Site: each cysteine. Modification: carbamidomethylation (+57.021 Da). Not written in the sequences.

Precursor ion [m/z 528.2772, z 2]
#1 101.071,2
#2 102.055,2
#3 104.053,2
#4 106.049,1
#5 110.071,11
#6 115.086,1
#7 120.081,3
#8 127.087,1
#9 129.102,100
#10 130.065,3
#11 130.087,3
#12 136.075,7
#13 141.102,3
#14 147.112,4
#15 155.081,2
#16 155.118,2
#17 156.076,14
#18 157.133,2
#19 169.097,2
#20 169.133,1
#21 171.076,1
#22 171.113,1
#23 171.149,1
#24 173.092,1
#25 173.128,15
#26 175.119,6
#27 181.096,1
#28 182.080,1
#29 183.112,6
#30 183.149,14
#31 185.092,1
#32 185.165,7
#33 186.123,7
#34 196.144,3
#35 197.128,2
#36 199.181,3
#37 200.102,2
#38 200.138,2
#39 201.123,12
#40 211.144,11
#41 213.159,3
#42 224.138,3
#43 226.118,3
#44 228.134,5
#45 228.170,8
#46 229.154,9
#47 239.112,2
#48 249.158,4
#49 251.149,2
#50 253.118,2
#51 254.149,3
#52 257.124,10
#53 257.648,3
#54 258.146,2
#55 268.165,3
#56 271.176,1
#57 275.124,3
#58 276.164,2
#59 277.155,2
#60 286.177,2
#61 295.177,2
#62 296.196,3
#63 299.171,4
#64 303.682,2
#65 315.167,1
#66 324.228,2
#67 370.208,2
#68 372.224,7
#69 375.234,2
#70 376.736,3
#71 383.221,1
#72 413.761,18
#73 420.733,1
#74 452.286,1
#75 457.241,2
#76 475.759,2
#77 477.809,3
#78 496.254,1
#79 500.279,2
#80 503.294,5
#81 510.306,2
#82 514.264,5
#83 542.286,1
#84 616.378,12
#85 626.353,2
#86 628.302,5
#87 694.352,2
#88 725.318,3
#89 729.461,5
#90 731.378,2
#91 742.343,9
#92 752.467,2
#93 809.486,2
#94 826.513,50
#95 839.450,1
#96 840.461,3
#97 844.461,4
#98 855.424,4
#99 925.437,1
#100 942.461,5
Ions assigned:
173.128: a2
156.076: y1
201.123: b2
110.071: immonium H
257.124: y2
742.343: y7
183.112: b2-18
514.264: y5
628.302: y6
942.461: y9
855.424: y8
296.196: b3-18
725.318: y7-17
239.112: y2-18
370.208: y3
258.146: int. GSI
457.241: y4
496.254: y5-18
925.437: y9-17
542.286: b5
315.167: int. SLN
Leading candidate: LSLNNGSITH (very high)
Modified residues: none; Share of listed intensity explained: 22%; Backbone bonds with an ion: 9 of 9; Protein: Serine/threonine-protein phosphatase PGAM5, mitochondrial (PGAM5, Q96HS1); Protein positions: 252-261; Taxon: Homo sapiens; Precursor neutral mass: 1054.540 Da; Termini: one end was not made by the enzyme; Residues whose order the peaks leave open: none

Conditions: The sample was obtained from Homo sapiens. HEK293T cells transfected 48 h with FLAG-MELK or empty vector; lysates immunoprecipitated with anti-FLAG M2 agarose, eluted with 3×FLAG peptide, trypsin digested; LC-MS/MS on Q Exactive HF. Conditions of this sample: strain: HEK293T; material: cell lysate; extract: anti-FLAG immunoprecipitate, 3×FLAG peptide eluate; time: 48 h after transfection. The protein sample was treated with trypsin for digestion. The fragmentation method was HCD, and the measurements were made on Q Exactive HF.